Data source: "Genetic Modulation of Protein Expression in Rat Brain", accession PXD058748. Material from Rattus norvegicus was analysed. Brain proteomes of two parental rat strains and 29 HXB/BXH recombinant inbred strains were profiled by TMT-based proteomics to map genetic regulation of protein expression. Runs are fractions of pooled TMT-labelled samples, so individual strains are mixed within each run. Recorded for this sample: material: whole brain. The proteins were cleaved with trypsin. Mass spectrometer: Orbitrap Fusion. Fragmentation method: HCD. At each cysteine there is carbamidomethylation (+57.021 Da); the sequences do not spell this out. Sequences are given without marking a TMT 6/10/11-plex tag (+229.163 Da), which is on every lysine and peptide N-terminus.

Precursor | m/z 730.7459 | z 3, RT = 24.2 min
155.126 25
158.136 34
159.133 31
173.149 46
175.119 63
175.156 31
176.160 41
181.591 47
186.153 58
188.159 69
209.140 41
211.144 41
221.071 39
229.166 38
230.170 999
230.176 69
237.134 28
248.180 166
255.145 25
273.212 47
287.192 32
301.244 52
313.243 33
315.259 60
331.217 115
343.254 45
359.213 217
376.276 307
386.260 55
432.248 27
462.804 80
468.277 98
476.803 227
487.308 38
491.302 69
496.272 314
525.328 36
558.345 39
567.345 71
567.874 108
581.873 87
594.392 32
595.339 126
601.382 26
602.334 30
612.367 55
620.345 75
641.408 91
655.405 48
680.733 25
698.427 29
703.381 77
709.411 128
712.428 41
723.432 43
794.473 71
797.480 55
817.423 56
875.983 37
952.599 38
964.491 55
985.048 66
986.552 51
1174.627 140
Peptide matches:
1. EHVKPLFNM[Oxidation]EDK 0.99
Theoretical neutral mass: 2189.2123 Da | Mass error: +1.6 ppm | Explained intensity: 62% | From protein: Bleomycin hydrolase (Blmh, P70645) | Protein positions: 256-267 | Observed mass: 2189.216 Da | Residues the ladder does not order: none
Ion assignments:
m/z 376.28: y1
m/z 491.30: y2
m/z 620.35: y3
m/z 359.21: b1
m/z 496.27: b2
m/z 595.34: b3
m/z 952.60: b4
m/z 476.80: b4(2+)
m/z 525.33: b5(2+)
m/z 581.87: b6(2+)
m/z 655.41: b7(2+)
m/z 712.43: b8(2+)
m/z 602.33: y3-H2O
m/z 703.38: y4-CH4SO
m/z 817.42: y5-CH4SO
m/z 964.49: y6-CH4SO
m/z 1174.63: y8-CH4SO
m/z 331.22: a1
m/z 468.28: a2
m/z 567.35: a3
m/z 709.41: precursor-CH4SO(3+)
m/z 594.39: internal-HVK
m/z 230.17: intact tag